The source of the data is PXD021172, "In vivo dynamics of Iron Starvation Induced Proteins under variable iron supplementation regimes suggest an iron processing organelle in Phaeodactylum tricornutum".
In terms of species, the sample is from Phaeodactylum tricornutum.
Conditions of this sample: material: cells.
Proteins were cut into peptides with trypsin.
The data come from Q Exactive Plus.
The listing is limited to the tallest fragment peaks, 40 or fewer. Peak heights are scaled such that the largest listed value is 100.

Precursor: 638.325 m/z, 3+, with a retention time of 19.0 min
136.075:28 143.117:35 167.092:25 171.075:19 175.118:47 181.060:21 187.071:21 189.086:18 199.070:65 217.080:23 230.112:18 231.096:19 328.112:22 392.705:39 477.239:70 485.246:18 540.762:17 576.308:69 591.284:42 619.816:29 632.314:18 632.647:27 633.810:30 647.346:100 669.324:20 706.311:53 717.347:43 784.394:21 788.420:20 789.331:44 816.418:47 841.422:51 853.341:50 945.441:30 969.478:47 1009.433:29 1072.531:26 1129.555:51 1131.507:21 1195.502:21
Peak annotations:
175.12: y1
477.24: y4
576.31: y5
647.35: y6
784.39: y7
392.71: y7 2+
841.42: y8
969.48: y10
485.25: y10 2+
717.35: b6
816.42: b7
1072.53: b10
1129.56: b11
633.81: b12 2+
669.32: b13 2+
540.76: y11-NH3 2+
788.42: a7
632.31: precursor-H2O 3+
632.65: precursor-NH3 3+
189.09: internal ES-CO
199.07: internal ES-H2O
217.08: internal ES
Plausible peptides:
1) [+57.0215]-SRLESSVQGAGHAVSNTR (40%)
2) SRLE[+57.0215]SSVQGAGHAVSNTR (30%)
3) something else (30%)
Same sequence; the site is what is uncertain.